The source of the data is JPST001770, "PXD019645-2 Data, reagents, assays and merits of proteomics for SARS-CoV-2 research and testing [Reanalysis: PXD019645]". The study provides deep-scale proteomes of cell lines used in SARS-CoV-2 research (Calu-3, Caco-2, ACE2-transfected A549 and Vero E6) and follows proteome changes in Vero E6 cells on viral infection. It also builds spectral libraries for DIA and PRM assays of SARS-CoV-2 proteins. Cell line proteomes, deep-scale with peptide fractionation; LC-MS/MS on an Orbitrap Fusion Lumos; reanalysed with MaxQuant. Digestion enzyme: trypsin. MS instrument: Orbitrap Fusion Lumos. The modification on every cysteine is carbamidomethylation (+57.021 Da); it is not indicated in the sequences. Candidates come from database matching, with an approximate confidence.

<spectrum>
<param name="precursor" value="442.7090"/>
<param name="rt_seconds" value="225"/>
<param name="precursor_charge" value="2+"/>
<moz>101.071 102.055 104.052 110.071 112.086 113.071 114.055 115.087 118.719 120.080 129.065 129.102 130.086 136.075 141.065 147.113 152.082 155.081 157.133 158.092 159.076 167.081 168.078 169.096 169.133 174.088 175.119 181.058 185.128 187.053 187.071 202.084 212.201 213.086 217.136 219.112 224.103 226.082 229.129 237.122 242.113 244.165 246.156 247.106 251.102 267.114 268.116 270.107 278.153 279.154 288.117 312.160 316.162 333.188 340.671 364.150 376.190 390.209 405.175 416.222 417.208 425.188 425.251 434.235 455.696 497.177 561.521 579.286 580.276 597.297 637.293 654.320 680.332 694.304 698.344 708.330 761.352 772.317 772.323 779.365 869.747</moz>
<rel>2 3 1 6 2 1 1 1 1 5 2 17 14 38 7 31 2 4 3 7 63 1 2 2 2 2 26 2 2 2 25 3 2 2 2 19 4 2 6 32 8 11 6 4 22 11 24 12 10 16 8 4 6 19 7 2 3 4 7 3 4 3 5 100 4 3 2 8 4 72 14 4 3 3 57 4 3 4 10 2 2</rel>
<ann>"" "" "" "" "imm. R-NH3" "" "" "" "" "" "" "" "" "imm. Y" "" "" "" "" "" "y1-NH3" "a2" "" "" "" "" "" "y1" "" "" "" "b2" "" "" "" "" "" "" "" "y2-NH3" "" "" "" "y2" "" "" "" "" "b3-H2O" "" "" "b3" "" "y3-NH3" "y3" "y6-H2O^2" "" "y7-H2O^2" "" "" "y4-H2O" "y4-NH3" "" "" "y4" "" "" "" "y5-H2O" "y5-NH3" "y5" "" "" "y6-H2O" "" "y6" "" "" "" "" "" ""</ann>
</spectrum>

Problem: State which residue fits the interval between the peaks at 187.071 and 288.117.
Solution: The interval measures 101.046 and matches threonine (T), residue mass 101.048.

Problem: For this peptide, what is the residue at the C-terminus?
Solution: Residue: arginine (R).

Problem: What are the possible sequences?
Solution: DATYTSAR
Conf.: near certain, 99%

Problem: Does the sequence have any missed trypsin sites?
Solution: Count: 0.

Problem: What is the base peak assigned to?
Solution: m/z 434.235 is due to y4, that is, the last 4 residues (TSAR), charge 1+.

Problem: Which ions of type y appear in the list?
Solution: y1, y2, y3, y4, y5 and y6.